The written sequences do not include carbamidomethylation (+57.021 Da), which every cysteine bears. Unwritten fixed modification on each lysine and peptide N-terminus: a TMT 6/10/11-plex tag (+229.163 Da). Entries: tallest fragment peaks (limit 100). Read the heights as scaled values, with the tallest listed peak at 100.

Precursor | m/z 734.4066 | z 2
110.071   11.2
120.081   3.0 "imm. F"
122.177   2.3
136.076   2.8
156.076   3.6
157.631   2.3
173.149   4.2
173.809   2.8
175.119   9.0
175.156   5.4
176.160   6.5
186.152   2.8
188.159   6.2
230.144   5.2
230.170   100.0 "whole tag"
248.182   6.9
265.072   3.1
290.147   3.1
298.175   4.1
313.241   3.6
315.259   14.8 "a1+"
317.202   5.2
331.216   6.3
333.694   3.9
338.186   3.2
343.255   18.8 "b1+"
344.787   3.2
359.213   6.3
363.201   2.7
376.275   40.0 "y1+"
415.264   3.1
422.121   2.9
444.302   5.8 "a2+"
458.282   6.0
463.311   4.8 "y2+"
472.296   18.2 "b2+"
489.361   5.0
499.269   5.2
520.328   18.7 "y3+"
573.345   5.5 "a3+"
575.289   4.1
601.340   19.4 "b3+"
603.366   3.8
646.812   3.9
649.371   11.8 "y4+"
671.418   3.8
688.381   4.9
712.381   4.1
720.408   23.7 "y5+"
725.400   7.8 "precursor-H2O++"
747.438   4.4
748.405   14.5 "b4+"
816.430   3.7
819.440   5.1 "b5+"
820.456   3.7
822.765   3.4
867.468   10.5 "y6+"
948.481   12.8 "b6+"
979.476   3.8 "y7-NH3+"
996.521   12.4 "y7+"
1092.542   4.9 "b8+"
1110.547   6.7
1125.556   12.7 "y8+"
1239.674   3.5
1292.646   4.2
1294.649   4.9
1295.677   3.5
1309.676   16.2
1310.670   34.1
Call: IEEFAEGSK
Estimated confidence: firm, 99%
Runners-up: none
Mods: only the fixed ones
Elemental formula: C60[13C]8H108N12[15N]2O21
Monoisotopic mass: 1466.8023 Da
Precursor error: -2.5 ppm
Intensity explained: 60%
Measured neutral mass: 1466.799 Da
Termini: one end was not made by the enzyme

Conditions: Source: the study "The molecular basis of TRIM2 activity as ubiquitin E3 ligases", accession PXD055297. Organisms in this study: Homo sapiens and Mus musculus. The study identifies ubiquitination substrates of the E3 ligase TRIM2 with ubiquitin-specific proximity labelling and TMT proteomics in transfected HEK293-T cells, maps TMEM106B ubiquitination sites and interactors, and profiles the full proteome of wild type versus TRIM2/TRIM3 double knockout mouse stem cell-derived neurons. Lysis, reduction/alkylation, SP3 trypsin digestion, TMT isobaric labelling, pooling, offline high pH reversed-phase fractionation; nanoLC C18 with DDA on Orbitrap Fusion Lumos, positive mode. The sample: method: TMT isobaric labelling, high pH reversed-phase fractionation, nanoLC-MS/MS DDA; fraction: fraction 10. Proteins were proteolysed with trypsin. The peptide ions were fragmented by HCD.